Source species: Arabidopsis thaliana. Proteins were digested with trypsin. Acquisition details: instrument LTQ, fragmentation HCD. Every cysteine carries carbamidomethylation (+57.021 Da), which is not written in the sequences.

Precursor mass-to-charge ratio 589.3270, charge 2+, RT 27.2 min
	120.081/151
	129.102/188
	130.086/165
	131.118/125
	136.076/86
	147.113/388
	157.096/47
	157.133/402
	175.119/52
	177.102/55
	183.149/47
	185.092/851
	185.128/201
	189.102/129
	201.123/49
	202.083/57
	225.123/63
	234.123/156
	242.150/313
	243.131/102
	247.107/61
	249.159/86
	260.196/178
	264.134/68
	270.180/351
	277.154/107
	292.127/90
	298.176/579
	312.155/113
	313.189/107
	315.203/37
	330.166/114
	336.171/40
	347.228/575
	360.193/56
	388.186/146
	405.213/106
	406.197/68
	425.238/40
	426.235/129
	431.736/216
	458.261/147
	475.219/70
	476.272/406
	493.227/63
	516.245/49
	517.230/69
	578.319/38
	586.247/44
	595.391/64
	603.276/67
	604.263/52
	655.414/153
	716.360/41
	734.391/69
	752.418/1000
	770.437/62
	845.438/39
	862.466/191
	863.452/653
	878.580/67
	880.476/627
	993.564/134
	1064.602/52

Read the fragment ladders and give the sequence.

Neutral precursor mass: 1176.639 Da, from m/z 589.3270 at charge 2+.

Take water plus a proton (19.018) as the start and read the y series from the C-terminus:
y1 147.113: +128.095 = K
y2 260.196: +113.083 = L/I
y3 347.228: +87.032 = S
y4 476.272: +129.044 = E
y6 752.418: +276.146 = a gap consistent with L/I + Y
y7 880.476: +128.058 = Q
y8 993.564: +113.088 = L/I
y9 1064.602: +71.038 = A
MH+ - last y ion: 113.04 = A with the terminal +42.01

The b series goes from the N-terminus, and its starting value is a proton (1.007):
b2 185.092: +184.085 = a gap consistent with P + S
b3 298.176: +113.084 = L/I
b4 426.235: +128.059 = Q

The steps fix [+42.0106]-AALQ{276.146}ESLK, where a mass stands for residues that they leave open. Any L could be I.

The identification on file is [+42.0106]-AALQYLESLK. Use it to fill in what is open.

YL weighs 276.147, for the gap of 276.146.
Whole peptide: calculated 1176.639 Da, measured 1176.639.

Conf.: 99%
Fragment annotation:
| m/z | ion |
|---|---|
| 752.418 | y_6 |
| 185.092 | b_2 |
| 863.452 | y_7-NH3 |
| 880.476 | y_7 |
| 298.176 | b_3 |
| 347.228 | y_3 |
| 476.272 | y_4 |
| 157.133 | int(AL-CO) |
| 147.113 | y_1 |
| 270.180 | a_3 |
| 242.150 | int(LQ) |
| 431.736 | y_7-H2O++ |
| 185.128 | int(AL) |
| 862.466 | y_7-H2O |
| 129.102 | y_1-H2O |
| 260.196 | y_2 |
| 130.086 | y_1-NH3 |
| 458.261 | y_4-H2O |
| 388.186 | int(YLE-H2O) |
| 993.564 | y_8 |
| 426.235 | b_4 |
| 330.166 | int(LES) |
| 312.155 | int(LES-H2O) |
| 277.154 | int(YL) |
| 313.189 | int(ALQ) |
| 405.213 | int(LQY) |
| 243.131 | int(LE) |
| 292.127 | int(QY) |
| 249.159 | int(YL-CO) |
| 136.076 | immonium Y |
| 406.197 | int(YLE) |
| 264.134 | int(QY-CO) |
| 493.227 | int(YLES) |
| 225.123 | int(LE-H2O) |
| 1064.602 | y_9 |
| 201.123 | int(SL) |
| 157.096 | a_2 |